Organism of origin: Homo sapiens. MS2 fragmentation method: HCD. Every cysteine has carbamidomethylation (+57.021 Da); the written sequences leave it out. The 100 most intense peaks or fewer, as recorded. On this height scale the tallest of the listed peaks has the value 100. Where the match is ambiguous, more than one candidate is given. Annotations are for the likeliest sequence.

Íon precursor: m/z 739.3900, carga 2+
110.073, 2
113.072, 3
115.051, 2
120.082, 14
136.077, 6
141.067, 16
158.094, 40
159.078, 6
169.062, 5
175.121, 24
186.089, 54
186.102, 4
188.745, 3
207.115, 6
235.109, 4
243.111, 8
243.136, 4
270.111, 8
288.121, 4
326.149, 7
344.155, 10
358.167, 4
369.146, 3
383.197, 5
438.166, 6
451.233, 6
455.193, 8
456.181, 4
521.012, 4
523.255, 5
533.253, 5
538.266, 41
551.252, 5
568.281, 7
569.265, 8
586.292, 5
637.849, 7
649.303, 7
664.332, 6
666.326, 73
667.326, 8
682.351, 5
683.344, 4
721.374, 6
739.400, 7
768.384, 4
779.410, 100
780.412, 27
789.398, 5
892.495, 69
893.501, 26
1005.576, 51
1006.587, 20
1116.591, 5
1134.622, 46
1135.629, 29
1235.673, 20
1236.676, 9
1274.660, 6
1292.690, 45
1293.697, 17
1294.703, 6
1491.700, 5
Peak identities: 175.121 is y1+ +R; 451.233 is y3+ +FE; 538.266 is y4+ +S; 666.326 is y5+ +Q; 779.410 is y6+ +L; 892.495 is y7+ +L; 1005.576 is y8+ +L; 1134.622 is y9+ +E; 1235.673 is y10+ +T; 1292.690 is y11+ +G; 186.089 is b2+ +NA; 243.111 is b3+ +G; 344.155 is b4+ +T; 586.292 is b6+ +EL; 649.303 is y5-NH3+; 637.849 is y11-H2O++; 169.062 is b2-NH3+; 326.149 is b4-H2O+; 455.193 is b5-H2O+; 456.181 is b5-NH3+; 568.281 is b6-H2O+; 569.265 is b6-NH3+; 682.351 is b7-NH3+; 158.094 is a2+; 141.067 is internal GT-H2O; 159.078 is internal GT; 207.115 is internal SF-CO; 235.109 is internal SF; 243.136 is internal EL; 270.111 is internal GTE-H2O; 288.121 is internal GTE; 120.082 is immonium F; 667.326 is y5+ isotope; 780.412 is y6+ isotope; 893.501 is y7+ isotope; 1006.587 is y8+ isotope; 1135.629 is y9+ isotope; 1236.676 is y10+ isotope; 1293.697 is y11+ isotope; 1294.703 is y11+ 2nd isotope
Suggested sequence: NAGTELLLQSFER 99%
Precursor mass error: +5.5 ppm; Backbone bonds with an ion: 10 of 12; Protein: Protein-lysine N-methyltransferase EEF2KMT (EEF2KMT, Q96G04); Taxon: Homo sapiens